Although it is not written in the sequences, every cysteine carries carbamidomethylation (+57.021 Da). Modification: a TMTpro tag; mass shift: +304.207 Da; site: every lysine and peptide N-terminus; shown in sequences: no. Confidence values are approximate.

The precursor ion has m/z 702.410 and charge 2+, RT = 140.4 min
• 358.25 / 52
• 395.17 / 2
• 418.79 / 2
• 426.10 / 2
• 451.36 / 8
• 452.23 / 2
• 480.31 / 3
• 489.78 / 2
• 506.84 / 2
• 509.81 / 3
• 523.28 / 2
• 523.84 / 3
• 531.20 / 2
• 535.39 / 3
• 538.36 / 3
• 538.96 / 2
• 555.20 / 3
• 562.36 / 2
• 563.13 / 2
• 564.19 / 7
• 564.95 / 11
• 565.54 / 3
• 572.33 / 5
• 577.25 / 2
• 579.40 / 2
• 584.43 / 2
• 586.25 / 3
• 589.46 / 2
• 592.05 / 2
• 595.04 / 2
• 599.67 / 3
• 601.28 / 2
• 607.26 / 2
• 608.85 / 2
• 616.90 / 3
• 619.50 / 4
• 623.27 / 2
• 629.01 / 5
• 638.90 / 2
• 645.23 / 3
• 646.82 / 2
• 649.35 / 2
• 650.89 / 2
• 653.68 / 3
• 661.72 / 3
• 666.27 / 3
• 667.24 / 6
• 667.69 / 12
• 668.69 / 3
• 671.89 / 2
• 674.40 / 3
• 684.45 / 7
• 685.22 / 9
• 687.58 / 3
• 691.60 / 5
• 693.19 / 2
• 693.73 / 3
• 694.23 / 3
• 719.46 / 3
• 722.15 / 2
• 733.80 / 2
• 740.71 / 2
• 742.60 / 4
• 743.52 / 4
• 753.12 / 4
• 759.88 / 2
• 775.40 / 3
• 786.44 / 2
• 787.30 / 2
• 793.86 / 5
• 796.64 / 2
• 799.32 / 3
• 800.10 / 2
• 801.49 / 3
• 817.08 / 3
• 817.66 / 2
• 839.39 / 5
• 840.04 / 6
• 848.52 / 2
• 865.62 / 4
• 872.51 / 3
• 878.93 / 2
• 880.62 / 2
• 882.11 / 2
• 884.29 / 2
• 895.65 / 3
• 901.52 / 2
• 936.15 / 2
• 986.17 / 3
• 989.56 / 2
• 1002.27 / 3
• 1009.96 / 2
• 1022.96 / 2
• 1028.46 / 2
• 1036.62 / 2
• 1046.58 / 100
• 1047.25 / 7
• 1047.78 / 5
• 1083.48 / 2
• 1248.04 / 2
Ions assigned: 1046.58 = b7, 358.25 = y3, 564.95 = b2, 572.33 = y5, 839.39 = y8, 775.40 = b4
Suggested sequence: IFPIGDVPLE (90%)
Molecular formula: C61[13C]7H107N11[15N]2O18 | Matched intensity: 38% | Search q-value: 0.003 | Species: Mus musculus | Observed mass: 1402.805 Da | Termini: one end was not made by the enzyme

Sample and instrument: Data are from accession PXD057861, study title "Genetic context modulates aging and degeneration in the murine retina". The sample material stems from Mus musculus. Sample details: material: retina; mixed conditions: nine mouse strains at 4, 12 and 18 months, both sexes, plus pooled carrier channel. Peptides were produced with trypsin as the protease. Setup: Orbitrap Eclipse, CID. Fragment m/z values are accurate only to about 0.5.